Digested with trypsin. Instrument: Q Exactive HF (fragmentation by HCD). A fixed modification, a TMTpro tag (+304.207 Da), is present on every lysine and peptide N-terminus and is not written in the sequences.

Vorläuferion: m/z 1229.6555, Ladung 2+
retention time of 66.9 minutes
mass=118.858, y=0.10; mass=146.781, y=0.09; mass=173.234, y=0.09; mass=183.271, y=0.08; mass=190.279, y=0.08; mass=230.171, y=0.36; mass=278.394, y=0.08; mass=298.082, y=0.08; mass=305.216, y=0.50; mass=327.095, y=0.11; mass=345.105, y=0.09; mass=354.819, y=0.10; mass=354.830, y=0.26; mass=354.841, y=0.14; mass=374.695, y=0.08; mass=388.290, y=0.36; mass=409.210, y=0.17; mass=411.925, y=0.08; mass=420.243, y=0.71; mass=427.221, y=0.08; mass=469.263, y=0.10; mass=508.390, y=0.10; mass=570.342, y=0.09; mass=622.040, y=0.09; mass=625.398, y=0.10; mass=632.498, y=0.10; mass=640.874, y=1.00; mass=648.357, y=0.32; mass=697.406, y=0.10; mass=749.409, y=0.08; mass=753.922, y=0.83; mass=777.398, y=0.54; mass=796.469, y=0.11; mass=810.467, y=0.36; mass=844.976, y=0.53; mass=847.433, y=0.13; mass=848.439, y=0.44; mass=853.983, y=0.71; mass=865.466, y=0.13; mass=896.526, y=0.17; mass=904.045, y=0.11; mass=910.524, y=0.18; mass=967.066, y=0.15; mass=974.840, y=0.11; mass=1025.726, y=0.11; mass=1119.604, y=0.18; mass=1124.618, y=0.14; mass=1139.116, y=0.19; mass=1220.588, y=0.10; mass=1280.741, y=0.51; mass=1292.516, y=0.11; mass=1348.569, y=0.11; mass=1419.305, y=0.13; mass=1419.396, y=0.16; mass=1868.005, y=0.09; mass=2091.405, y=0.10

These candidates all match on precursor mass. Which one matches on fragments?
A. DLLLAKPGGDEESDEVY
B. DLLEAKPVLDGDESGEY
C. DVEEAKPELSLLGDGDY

Select C (DVEEAKPELSLLGDGDY). For the b and y ions, the match counts are 2 for A, 2 for B and 11 for C.

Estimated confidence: near certain
Fragment ions: 305.216 whole tag, 345.105 internal-GDGD, 420.243 b1, 427.221 internal-PELS, 648.357 b3, 749.409 a4, 753.922 b8^2, 777.398 b4, 810.467 b9^2, 844.976 b10-H2O^2, 848.439 b5, 853.983 b10^2, 910.524 b11^2, 967.066 b12^2, 1139.116 b16^2, 1280.741 b6